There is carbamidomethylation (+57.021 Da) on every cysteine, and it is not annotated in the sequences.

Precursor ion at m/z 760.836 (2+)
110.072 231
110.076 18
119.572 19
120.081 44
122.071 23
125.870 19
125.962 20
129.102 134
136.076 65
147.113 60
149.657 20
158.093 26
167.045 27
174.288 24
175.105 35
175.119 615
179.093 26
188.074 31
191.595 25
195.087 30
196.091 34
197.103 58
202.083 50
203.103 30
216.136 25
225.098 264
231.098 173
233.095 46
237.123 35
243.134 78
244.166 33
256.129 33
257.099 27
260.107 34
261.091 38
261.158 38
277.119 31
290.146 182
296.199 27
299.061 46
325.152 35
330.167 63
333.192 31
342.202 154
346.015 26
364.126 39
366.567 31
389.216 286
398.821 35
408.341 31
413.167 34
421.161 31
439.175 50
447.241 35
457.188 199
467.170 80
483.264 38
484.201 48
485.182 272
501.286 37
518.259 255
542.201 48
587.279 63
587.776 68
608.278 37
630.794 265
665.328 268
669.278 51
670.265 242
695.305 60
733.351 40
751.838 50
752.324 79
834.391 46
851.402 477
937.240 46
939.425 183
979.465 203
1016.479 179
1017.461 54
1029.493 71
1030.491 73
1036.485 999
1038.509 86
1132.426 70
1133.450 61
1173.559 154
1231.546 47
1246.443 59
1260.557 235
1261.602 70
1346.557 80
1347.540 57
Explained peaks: 175.119 y1; 290.146 y2; 389.216 y3; 518.259 y4; 665.328 y5; 851.402 y6; 979.465 y7; 1036.485 y8; 1173.559 y9; 587.279 y9++; 630.794 y10++; 695.305 y11++; 261.091 b2; 485.182 b4; 542.201 b5; 670.265 b6; 1346.557 b11; 158.093 y1-NH3; 834.391 y6-NH3; 467.170 b4-H2O; 233.095 a2; 457.188 a4; 751.838 prec-H2O++; 752.324 prec-NH3++; 195.087 internal HG; 197.103 internal SH-CO; 225.098 internal SH; 277.119 internal FE; 110.072 imm H; 120.081 imm F; 587.776 y9++ isotope
Proposed peptide: MQ(+0.98)SHGQWFEVDR - 99%
Elemental formula: C66H93N19O21S | Calculated mass: 1519.6514 Da | Bond coverage: 11 of 11 | From protein: Copine-4 (CPNE4, Q96A23) | Protein positions: 52-63 | Species: Homo sapiens | Neutral mass: 1519.657 Da | Residues whose order the peaks leave open: none

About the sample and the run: The sample originates from Homo sapiens. Protease for the digest: trypsin. Acquired with HCD fragmentation.